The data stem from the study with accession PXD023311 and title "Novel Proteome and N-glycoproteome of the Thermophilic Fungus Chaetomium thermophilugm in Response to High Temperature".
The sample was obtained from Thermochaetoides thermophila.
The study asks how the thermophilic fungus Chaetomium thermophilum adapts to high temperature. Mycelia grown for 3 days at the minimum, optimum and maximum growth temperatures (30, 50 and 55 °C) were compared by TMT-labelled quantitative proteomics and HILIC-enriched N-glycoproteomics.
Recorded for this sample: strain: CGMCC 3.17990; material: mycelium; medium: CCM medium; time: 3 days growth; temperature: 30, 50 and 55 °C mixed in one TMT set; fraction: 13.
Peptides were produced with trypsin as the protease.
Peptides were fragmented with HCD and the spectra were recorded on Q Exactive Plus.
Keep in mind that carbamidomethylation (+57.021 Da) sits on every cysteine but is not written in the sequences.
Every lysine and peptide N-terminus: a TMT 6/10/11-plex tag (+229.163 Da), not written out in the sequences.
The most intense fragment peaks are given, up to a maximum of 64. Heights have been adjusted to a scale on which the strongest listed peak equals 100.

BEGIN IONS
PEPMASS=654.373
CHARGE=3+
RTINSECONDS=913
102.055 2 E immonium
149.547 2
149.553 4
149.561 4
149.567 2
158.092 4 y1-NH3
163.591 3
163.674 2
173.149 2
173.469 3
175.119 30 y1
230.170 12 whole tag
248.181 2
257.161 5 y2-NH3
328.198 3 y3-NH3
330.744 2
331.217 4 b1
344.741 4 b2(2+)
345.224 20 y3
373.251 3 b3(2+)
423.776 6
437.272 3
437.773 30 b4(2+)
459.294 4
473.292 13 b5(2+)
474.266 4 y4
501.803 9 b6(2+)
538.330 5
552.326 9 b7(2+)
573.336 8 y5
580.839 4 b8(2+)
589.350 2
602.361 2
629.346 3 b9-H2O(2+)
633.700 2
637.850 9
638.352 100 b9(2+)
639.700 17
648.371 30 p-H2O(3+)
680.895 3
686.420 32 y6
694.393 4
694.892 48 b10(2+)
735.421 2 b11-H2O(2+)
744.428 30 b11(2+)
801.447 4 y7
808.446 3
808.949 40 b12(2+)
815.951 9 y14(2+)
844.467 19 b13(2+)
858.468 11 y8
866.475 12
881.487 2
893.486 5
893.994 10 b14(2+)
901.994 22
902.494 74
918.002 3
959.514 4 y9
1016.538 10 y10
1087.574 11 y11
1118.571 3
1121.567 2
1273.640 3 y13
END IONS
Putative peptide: TKGEAGTGDIVEAVR 0.99
Theoretical neutral mass: 1960.0995 Da
Bond coverage: 14 of 14
Protein's organism: Chaetomium thermophilum
Neutral mass: 1960.097 Da
Stretches of unproven order: none